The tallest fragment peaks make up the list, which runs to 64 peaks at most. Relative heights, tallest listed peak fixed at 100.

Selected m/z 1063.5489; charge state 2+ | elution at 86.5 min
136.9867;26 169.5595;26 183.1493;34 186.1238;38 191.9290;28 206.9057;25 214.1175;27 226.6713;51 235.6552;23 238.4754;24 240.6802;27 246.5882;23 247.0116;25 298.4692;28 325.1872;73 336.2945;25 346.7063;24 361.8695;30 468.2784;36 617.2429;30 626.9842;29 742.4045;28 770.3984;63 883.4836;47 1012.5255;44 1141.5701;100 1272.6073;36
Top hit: [+304.2071]-YNTSIEEMPLNVADLI (0.90)
Chemical formula: C88[13C]7H153N19[15N]2O31S | Error: -4.9 ppm | Intensity explained: 44% | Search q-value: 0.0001 | Source protein: Eukaryotic initiation factor 4A-I (EIF4A1, P60842)
Explained peaks: 325.19 is internal PLN, 468.28 is b1, 742.40 is a4, 770.40 is b4, 883.48 is b5, 1012.53 is b6, 1141.57 is b7, 1272.61 is b8

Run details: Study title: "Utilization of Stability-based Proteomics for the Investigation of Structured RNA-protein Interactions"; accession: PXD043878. Species of origin: Homo sapiens. Conditions of this sample: strain: LNCaP; material: nuclear lysate. Proteolysis was carried out with trypsin. Fragmentation by HCD; spectra measured on Orbitrap Exploris 480.